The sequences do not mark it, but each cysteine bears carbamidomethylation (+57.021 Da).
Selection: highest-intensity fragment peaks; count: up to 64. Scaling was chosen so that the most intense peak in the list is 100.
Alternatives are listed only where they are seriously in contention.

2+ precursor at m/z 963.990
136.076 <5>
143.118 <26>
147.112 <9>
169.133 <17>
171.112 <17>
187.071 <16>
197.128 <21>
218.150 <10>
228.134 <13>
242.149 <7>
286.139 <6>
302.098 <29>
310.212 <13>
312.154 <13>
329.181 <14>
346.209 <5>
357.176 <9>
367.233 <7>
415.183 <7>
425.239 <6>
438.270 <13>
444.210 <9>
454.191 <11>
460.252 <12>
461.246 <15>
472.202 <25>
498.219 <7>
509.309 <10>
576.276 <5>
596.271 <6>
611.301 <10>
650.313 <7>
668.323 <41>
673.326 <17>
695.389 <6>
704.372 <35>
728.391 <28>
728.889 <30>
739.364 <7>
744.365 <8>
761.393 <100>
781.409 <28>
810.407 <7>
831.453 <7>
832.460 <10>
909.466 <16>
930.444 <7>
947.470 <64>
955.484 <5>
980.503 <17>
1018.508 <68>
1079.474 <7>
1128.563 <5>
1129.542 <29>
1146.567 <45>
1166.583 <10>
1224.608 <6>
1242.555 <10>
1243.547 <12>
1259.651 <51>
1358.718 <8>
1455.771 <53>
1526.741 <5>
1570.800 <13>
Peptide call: GIGEDPVLQAWGPFNQAK
Certainty: secure
Modifications: none | Molecular formula: C88H131N23O26 | Calculated mass: 1925.9636 Da
Annotation:
136.076 <5> "unassigned"
143.118 <26> "a2+"
147.112 <9> "y1+"
169.133 <17> "PV-CO internal"
171.112 <17> "b2+"
187.071 <16> "GE internal"
197.128 <21> "PV internal"
218.150 <10> "y2+"
228.134 <13> "b3+"
242.149 <7> "LQ internal"
286.139 <6> "unassigned"
302.098 <29> "GED internal"
310.212 <13> "PVL internal"
312.154 <13> "DPV internal"
329.181 <14> "y3-NH3+"
346.209 <5> "y3+"
357.176 <9> "b4+"
367.233 <7> "unassigned"
415.183 <7> "IGED internal"
425.239 <6> "DPVL internal"
438.270 <13> "PVLQ internal"
444.210 <9> "a5+"
454.191 <11> "b5-H2O+"
460.252 <12> "y4+"
461.246 <15> "unassigned"
472.202 <25> "b5+"
498.219 <7> "unassigned"
509.309 <10> "PVLQA internal"
576.276 <5> "unassigned"
596.271 <6> "unassigned"
611.301 <10> "unassigned"
650.313 <7> "b7-H2O+"
668.323 <41> "b7+"
673.326 <17> "unassigned"
695.389 <6> "PVLQAW internal"
704.372 <35> "y6+"
728.391 <28> "y13++"
728.889 <30> "y13++ isotope"
739.364 <7> "unassigned"
744.365 <8> "y7-NH3+"
761.393 <100> "y7+"
781.409 <28> "b8+"
810.407 <7> "unassigned"
831.453 <7> "unassigned"
832.460 <10> "unassigned"
909.466 <16> "b9+"
930.444 <7> "y8-NH3+"
947.470 <64> "y8+"
955.484 <5> "unassigned"
980.503 <17> "b10+"
1018.508 <68> "y9+"
1079.474 <7> "unassigned"
1128.563 <5> "unassigned"
1129.542 <29> "y10-NH3+"
1146.567 <45> "y10+"
1166.583 <10> "b11+"
1224.608 <6> "unassigned"
1242.555 <10> "unassigned"
1243.547 <12> "unassigned"
1259.651 <51> "y11+"
1358.718 <8> "y12+"
1455.771 <53> "y13+"
1526.741 <5> "unassigned"
1570.800 <13> "y14+"

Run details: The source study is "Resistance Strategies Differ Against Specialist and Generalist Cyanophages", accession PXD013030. Digestion protease: trypsin. Setup: Q Exactive, HCD.